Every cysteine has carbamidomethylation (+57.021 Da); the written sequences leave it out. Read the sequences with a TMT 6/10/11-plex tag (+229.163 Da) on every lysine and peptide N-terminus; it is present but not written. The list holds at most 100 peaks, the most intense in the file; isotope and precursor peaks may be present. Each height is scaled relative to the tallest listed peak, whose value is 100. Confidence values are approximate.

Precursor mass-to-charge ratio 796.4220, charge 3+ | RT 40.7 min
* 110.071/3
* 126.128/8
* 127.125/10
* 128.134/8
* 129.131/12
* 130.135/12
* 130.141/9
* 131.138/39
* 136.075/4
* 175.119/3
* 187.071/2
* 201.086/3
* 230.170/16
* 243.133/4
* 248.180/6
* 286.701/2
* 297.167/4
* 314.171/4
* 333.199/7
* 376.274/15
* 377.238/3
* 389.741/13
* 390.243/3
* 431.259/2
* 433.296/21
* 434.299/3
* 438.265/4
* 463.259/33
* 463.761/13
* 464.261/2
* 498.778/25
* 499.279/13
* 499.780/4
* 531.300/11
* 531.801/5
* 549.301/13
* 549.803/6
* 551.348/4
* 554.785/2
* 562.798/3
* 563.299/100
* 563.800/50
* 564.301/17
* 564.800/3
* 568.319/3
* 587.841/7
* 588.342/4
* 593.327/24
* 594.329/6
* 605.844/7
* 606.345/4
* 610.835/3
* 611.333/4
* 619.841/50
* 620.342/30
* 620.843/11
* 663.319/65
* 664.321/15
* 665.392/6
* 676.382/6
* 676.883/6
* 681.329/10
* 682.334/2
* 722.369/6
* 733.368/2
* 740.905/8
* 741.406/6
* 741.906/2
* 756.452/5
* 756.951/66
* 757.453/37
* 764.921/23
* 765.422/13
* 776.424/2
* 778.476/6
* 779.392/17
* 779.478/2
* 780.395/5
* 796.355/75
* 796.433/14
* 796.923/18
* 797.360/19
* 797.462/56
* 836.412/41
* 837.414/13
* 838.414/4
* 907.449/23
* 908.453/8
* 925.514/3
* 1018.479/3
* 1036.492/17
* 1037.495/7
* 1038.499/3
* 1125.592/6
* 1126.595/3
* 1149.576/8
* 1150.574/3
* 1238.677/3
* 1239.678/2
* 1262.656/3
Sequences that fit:
1. AHLNLM(ox)AELLEAGGECGK - 99%
PTMs: oxidation on M6; Explained intensity: 62%; Bonds covered: 16 of 17; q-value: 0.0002; Measured neutral mass: 2386.244 Da; Stretches of unproven order: A1-H2
Peak identities: 563.299 = b8 2+ | 619.841 = b9 2+ | 563.800 = b8 2+ M+1 | 836.412 = y6 | 131.138 = tag reporter | 463.259 = b6 2+ | 620.342 = b9 2+ M+1 | 498.778 = b7 2+ | 593.327 = y3 | 907.449 = y7 | 433.296 = y2 | 779.392 = y5 | 1036.492 = y8 | 564.301 = b8 2+ M+2 | 230.170 = cleaved tag | 376.274 = y1 | 499.279 = b7 2+ M+1 | 389.741 = b5 2+ | 837.414 = y6 M+1 | 463.761 = b6 2+ M+1 | 130.135 = tag reporter | 129.131 = tag reporter | 620.843 = b9 2+ M+2 | 127.125 = tag reporter | 130.141 = tag reporter | 126.128 = tag reporter | 908.453 = y7 M+1 | 740.905 = b11 2+ | 128.134 = tag reporter | 1149.576 = y9 | 1037.495 = y8 M+1 | 333.199 = b4 2+ | 722.369 = y4 | 778.476 = b5 | 676.382 = b10 2+ | 594.329 = y3 M+1 | 676.883 = b10 2+ M+1 | 1125.592 = b8 | 741.406 = b11 2+ M+1 | 665.392 = b4 | 780.395 = y5 M+1 | 314.171 = internal-AEL | 243.133 = internal-EL | 551.348 = b3 | 838.414 = y6 M+2 | 297.167 = y3 2+ | 499.780 = b7 2+ M+2 | 611.333 = b9-NH3 2+ | 438.265 = b2 | 390.243 = b5 2+ M+1 | 434.299 = y2 M+1 | 1126.595 = b8 M+1 | 925.514 = b6 | 1238.677 = b9 | 1150.574 = y9 M+1 | 610.835 = b9-H2O 2+ | 1018.479 = y8-H2O | 1038.499 = y8 M+2 | 201.086 = internal-AE | 110.071 = imm H | 564.800 = b8 2+ M+3 | 1262.656 = y10 | 554.785 = b8-NH3 2+ | 741.906 = b11 2+ M+2 | 464.261 = b6 2+ M+2 | 779.478 = b5 M+1 | 1239.678 = b9 M+1 | 776.424 = b12 2+ | 187.071 = internal-GE

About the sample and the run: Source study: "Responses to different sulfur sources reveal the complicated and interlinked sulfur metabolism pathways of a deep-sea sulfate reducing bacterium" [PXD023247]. Taxonomy: Oceanidesulfovibrio marinus. Sample conditions: run type: fraction series; strain: CS1; material: cells. Cleavage enzyme: trypsin. Peptides were fragmented with HCD and the spectra were recorded on Q Exactive Plus.